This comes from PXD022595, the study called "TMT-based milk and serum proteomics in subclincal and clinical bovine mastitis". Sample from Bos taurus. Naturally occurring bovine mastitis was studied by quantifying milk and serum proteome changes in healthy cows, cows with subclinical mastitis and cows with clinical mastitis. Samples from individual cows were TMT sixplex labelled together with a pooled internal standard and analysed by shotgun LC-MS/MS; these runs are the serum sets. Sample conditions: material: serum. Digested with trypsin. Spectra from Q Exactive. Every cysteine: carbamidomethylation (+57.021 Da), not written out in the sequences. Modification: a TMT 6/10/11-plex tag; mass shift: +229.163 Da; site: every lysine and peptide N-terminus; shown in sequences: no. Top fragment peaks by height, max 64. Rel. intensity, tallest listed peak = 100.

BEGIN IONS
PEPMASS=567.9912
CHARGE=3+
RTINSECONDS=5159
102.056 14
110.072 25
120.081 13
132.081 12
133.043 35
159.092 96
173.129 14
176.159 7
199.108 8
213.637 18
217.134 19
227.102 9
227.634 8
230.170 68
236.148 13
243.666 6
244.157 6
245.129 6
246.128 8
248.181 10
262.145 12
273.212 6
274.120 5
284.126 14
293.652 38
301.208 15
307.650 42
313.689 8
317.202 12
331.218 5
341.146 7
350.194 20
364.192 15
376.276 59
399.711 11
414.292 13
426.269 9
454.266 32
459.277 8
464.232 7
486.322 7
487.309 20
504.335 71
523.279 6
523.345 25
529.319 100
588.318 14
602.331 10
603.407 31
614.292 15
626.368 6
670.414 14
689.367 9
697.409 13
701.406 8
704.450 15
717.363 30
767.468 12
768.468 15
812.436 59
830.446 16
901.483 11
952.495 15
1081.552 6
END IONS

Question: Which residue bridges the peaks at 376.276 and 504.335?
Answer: A gap of 128.059 fits glutamine (Q), residue mass 128.059.

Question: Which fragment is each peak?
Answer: imm W (159.092), intact tag (230.170), y2-NH3 2+ (244.157), a1 (273.212), internal DPA (284.126), b1 (301.208), y1 (376.276), b2 (414.292), y2-H2O (486.322), y2-NH3 (487.309), y2 (504.335), b3 (529.319), y3 (603.407), b4 (626.368), b5 (697.409), y4 (704.450), b6 (812.436), b8-H2O (1081.552)

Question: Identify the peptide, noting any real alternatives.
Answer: {"ALDPADWTVQK": 0.99}
Probably co-isolated: TQEELTPFFK (3+), giving b2 (459.277), y2 (523.345), b3 (588.318), y3 (670.414), b4 (717.363), y4 (767.468), b5 (830.446)